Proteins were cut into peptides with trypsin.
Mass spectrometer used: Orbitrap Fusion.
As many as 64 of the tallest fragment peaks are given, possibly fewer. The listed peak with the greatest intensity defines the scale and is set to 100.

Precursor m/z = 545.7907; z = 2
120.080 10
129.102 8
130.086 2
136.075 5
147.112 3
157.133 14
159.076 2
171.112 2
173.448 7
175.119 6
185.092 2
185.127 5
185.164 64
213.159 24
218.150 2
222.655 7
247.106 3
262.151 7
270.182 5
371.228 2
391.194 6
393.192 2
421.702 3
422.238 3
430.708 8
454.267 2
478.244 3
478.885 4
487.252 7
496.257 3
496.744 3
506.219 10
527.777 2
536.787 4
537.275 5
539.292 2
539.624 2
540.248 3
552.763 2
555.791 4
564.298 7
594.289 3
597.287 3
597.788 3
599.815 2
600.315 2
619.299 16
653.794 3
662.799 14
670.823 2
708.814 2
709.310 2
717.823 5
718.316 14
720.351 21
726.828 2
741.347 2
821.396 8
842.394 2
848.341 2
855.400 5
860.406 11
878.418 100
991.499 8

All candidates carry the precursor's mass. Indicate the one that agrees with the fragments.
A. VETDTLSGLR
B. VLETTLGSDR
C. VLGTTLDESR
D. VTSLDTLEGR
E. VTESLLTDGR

Best fit: C
Count the b and y ions that match: 3 for A, 5 for B, 13 for C, 3 for D and 3 for E.

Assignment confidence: high, 99%
Peaks accounted for: 159.076 int GT; 171.112 int LG; 175.119 y1; 185.164 a2; 213.159 b2; 262.151 y2; 270.182 b3; 371.228 b4; 391.194 y3; 430.708 y8-H2O++; 454.267 b5-H2O; 487.252 y9-H2O++; 496.257 y9++; 506.219 y4; 536.787 precursor-H2O++; 537.275 precursor-NH3++; 619.299 y5; 720.351 y6; 821.396 y7; 860.406 y8-H2O; 878.418 y8; 991.499 y9